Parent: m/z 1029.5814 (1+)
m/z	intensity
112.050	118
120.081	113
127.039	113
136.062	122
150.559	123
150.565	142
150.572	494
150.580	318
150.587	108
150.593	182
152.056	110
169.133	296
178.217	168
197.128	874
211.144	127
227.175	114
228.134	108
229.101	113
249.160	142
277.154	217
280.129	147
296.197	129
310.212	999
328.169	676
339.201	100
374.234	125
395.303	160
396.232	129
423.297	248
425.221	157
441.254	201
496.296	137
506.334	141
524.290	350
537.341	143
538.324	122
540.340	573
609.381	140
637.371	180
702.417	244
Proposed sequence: MPVPVILNF
Estimated probability: 99%
Mods: none | Calculated mass: 1028.5729 Da | Error: +1.2 ppm | Cleavages seen: 6 of 8 | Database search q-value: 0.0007 | Species: Homo sapiens | Precursor neutral mass: 1028.574 Da
Explained peaks:
y2 280.13
y6 702.42
b2 229.10
b3 328.17
b4 425.22
b5 524.29
b6 637.37
a5 496.30
a6 609.38
VPV internal 296.20
PVI internal 310.21
PVIL internal 423.30
PVPVI internal 506.33
PVILN internal 537.34
imm F 120.08

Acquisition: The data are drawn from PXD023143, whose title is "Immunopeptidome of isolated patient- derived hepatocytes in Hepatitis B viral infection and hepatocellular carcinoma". This sample is of Homo sapiens origin. The sample: extract: HLA-I bound peptides (immunoprecipitation). No protease digestion was performed before the peptides were measured. Note that the data were acquired on Orbitrap Fusion Lumos with HCD fragmentation.